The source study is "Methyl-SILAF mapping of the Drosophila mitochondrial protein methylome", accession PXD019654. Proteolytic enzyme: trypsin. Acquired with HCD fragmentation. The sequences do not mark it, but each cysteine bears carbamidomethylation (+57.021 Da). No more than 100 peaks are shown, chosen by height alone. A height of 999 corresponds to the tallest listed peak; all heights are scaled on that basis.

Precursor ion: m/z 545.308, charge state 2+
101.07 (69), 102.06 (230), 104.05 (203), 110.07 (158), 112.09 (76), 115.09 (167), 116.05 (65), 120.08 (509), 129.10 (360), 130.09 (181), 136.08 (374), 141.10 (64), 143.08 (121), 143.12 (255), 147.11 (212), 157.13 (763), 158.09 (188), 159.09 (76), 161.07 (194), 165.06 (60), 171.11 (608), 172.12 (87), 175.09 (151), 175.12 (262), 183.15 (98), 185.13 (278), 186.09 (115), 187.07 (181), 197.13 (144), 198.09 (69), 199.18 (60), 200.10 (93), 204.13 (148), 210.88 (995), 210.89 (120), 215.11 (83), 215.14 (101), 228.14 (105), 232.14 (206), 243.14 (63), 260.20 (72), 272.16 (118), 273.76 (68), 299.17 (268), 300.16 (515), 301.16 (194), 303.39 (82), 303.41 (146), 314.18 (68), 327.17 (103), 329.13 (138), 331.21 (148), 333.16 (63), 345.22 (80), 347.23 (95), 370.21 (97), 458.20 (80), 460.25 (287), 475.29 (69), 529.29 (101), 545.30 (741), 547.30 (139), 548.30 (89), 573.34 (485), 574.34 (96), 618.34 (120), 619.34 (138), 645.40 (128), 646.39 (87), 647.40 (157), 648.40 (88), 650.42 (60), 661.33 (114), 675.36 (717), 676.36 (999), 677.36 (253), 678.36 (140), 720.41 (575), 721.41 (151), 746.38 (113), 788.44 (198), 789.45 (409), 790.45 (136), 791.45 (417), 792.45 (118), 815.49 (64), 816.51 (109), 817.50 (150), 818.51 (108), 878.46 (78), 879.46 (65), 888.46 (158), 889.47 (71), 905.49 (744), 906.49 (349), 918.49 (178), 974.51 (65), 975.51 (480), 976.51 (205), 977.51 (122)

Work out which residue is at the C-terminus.
Arginine [R].

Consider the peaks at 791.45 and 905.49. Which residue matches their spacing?
The gap amounts to 114.04; the matching residue is asparagine (N) at residue mass 114.04.

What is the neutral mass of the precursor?
Using (m/z − 1.00728) × 2, the mass is 1088.601 Da.

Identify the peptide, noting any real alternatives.
AINAFIEVGR
Conf.: 99%

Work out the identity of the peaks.
175.12 y1 +R, 232.14 y2 +G, 331.21 y3 +V, 460.25 y4 +E, 573.34 y5 +I, 720.41 y6 +F, 791.45 y7 +A, 905.49 y8 +N, 185.13 b2 +AI, 299.17 b3 +N, 370.21 b4 +A, 158.09 y1-NH3, 215.11 y2-NH3, 314.18 y3-NH3, 888.46 y8-NH3, 157.13 a2, 333.16 int. NAF, 102.06 imm E, 112.09 imm R-NH3, 120.08 imm F, 574.34 y5+i, 721.41 y6+i, 792.45 y7+i, 906.49 y8+i

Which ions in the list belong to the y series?
y1, y2, y3, y4, y5, y6, y7 and y8.

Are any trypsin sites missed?
No site was missed.

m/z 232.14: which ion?
m/z 232.14 is due to y2, that is, the last 2 residues (GR), charge 1+.